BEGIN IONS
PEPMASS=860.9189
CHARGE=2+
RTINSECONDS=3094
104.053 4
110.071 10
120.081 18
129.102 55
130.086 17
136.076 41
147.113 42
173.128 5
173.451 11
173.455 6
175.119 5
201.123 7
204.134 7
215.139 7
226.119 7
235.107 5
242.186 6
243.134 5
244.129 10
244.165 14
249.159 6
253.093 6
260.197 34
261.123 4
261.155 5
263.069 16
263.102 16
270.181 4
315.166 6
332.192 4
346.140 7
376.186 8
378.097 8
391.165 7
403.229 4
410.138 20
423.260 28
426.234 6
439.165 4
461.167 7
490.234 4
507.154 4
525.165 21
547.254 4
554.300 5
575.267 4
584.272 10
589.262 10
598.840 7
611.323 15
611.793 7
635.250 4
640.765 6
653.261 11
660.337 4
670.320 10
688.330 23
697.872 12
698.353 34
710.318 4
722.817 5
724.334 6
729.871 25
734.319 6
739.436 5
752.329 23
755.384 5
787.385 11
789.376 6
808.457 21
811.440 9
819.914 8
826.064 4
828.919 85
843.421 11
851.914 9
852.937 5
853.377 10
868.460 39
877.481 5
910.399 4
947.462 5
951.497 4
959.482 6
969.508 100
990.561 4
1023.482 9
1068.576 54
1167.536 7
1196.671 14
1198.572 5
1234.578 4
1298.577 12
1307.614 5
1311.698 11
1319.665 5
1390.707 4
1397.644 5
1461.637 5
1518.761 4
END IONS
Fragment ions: 147.113 [y1 +K] | 260.197 [y2 +L] | 423.260 [y3 +Y] | 554.300 [y4 +M] | 611.323 [y5 +G] | 698.353 [y6 +S] | 811.440 [y7 +I] | 868.460 [y8 +G] | 969.508 [y9 +T] | 1068.576 [y10 +V] | 1196.671 [y11 +K] | 598.840 [y11²⁺] | 1311.698 [y12 +D] | 729.871 [y13²⁺ +M(ox)] | 787.385 [y14²⁺ +D] | 263.102 [b2 +FD] | 410.138 [b3 +M(ox)] | 525.165 [b4 +D] | 653.261 [b5 +K] | 752.329 [b6 +V] | 853.377 [b7 +T] | 910.399 [b8 +G] | 1023.482 [b9 +I] | 1167.536 [b11 +SG] | 584.272 [b11²⁺] | 1298.577 [b12 +M] | 1461.637 [b13 +Y] | 129.102 [y1-H2O] | 130.086 [y1-NH3] | 242.186 [y2-H2O] | 951.497 [y9-H2O] | 697.872 [y13-CH4SO²⁺] | 755.384 [y14-CH4SO²⁺] | 346.140 [b3-CH4SO] | 461.167 [b4-CH4SO] | 507.154 [b4-H2O] | 589.262 [b5-CH4SO] | 635.250 [b5-H2O] | 688.330 [b6-CH4SO] | 734.319 [b6-H2O] | 789.376 [b7-CH4SO] | 959.482 [b9-CH4SO] | 575.267 [b11-H2O²⁺] | 1234.578 [b12-CH4SO] | 1397.644 [b13-CH4SO] | 722.817 [b13-NH3²⁺] | 235.107 [a2] | 724.334 [a6] | 828.919 [prec-CH4SO²⁺] | 851.914 [prec-H2O²⁺] | 173.128 [int. VT-CO] | 201.123 [int. VT] | 244.129 [int. DK] | 263.069 [int. DM(ox)] | 315.166 [int. GISG] | 378.097 [int. DM(ox)D] | 391.165 [int. M(ox)DK] | 439.165 [int. SGMY] | 490.234 [int. M(ox)DKV] | 104.053 [immonium M] | 120.081 [immonium F] | 136.076 [immonium Y]
First choice: FDM(ox)DKVTGISGMYLK
P(correct): 0.99
Next best: none
Formula: C76H121N17O24S2; Monoisotopic mass: 1719.8212 Da; Error: +1.2 ppm; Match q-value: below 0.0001

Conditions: Species in the dataset: Sulfurospirillum multivorans and Sulfurospirillum cavolei NBRC 109482. Cells lysed by bead mill; crude extract run briefly into SDS gel, band excised, reduced, alkylated, trypsin digested, ZipTip desalted; nano-LC C18 90 min gradient, Orbitrap Fusion DDA with HCD. Sample details: material: cells; extract: crude extract, short SDS gel cleanup. The proteins underwent trypsin digestion. Instrument: Orbitrap Fusion; fragmentation: HCD.